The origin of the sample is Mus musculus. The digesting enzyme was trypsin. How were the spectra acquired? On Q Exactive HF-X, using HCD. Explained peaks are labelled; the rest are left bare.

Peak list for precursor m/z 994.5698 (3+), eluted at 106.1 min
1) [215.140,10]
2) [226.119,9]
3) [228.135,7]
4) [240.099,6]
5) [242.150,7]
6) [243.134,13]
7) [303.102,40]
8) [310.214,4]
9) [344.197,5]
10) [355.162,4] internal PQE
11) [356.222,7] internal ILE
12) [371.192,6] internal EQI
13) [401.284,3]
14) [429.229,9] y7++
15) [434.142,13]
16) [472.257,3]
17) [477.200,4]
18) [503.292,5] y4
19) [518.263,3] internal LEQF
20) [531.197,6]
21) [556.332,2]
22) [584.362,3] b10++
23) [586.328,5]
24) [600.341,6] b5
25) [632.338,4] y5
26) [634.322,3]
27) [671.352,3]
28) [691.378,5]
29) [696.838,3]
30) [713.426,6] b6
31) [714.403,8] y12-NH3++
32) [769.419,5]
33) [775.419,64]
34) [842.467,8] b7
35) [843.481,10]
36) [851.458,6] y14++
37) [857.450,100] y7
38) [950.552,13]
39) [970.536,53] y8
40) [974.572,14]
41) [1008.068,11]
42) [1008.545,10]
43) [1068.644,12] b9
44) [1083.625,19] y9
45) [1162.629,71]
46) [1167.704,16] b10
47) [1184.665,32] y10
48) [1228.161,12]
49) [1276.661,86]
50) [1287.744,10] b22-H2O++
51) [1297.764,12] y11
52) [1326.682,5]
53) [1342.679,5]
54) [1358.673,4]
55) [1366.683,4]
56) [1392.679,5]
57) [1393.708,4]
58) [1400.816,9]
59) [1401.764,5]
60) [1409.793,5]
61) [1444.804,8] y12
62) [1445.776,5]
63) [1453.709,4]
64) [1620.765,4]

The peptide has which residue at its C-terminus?
Arginine, symbol R.

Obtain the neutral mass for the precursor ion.
By the relation M = (m/z − 1.00728) × 3, M is 2980.688 Da.

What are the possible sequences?
TKEQILELLVLEQFLTILPQEIQSR
Reliability: 0.99